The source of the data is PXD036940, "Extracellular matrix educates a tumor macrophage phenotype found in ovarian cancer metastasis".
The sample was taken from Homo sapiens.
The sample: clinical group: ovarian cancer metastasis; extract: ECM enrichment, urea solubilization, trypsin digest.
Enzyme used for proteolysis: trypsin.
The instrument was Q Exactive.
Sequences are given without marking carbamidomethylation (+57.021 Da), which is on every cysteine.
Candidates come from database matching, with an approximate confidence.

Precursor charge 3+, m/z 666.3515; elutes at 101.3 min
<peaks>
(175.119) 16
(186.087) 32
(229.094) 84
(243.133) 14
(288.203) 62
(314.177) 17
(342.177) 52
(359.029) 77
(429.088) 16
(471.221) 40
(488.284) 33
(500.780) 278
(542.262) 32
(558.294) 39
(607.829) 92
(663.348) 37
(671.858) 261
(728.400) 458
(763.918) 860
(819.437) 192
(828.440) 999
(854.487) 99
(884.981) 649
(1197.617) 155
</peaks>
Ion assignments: 175.119 y1 | 229.094 b2 | 243.133 int LE | 288.203 y2 | 342.177 b3 | 471.221 b4 | 488.284 y4 | 500.780 y9 2+ | 542.262 b5 | 558.294 y10 2+ | 607.829 y11 2+ | 663.348 y12-NH3 2+ | 671.858 y12 2+ | 728.400 y13 2+ | 763.918 y14 2+ | 819.437 y15-H2O 2+ | 828.440 y15 2+ | 884.981 y16 2+ | 1197.617 y11-NH3
Suggested sequence: [+43.0058]-GQLEALQVDGGRLEAELR
Certainty: 0.85
Not ruled out: none close
Theoretical neutral mass: 1996.0338 Da | Explained intensity: 95% | Cleavages seen: 11 of 17 | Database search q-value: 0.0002 | From protein: Keratin, type II cytoskeletal 7 (KRT7, P08729) | Taxon: Homo sapiens | Observed mass: 1996.033 Da | Residues whose order the peaks leave open: G1-Q2, G10-E14, A15-E16